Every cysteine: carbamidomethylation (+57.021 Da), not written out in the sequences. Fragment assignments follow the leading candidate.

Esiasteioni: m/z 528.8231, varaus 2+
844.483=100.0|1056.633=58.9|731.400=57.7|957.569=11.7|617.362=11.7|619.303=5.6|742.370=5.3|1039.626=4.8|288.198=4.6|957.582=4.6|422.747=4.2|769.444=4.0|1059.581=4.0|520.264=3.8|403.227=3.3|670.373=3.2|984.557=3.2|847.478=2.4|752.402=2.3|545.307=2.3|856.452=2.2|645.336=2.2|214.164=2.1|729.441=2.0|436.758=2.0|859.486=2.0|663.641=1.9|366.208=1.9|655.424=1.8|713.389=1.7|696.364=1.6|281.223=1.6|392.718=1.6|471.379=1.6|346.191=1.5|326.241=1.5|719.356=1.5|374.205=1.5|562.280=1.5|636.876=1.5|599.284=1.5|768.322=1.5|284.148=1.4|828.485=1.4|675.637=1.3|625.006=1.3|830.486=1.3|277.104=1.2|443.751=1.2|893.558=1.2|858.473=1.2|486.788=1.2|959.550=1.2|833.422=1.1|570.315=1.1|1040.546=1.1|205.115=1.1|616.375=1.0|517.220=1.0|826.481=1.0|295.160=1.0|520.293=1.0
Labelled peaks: 288.20 -> y(2) +IR, 403.23 -> y(3) +D, 617.36 -> y(4) +K(hib), 731.40 -> y(5) +N, 366.21 -> y(5)++, 844.48 -> y(6) +I, 422.75 -> y(6)++, 957.57 -> y(7) +L, 326.24 -> b(3) +VLI, 769.44 -> b(6) +NK(hib)D, 713.39 -> y(5)-H2O, 826.48 -> y(6)-H2O, 752.40 -> b(6)-NH3, 1056.63 -> parent
Putative peptide: VLINK(hib)DIR
Assignment confidence: 90%
Alternatives: -
PTMs: hydroxyisobutyrylation on K5 | Molecular formula: C47H85N13O14 | Theoretical neutral mass: 1055.6339 Da | Error: -2.1 ppm | Share of listed intensity explained: 74% | Specificity: one end was not made by the enzyme

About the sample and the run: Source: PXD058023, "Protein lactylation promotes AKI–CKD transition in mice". The sample was prepared from Mus musculus. Experimental condition: material: kidney. The protein sample was treated with trypsin for digestion. Instrument of acquisition: timsTOF Pro. Fragments with a clear isotope pattern were recalculated as singly charged ions.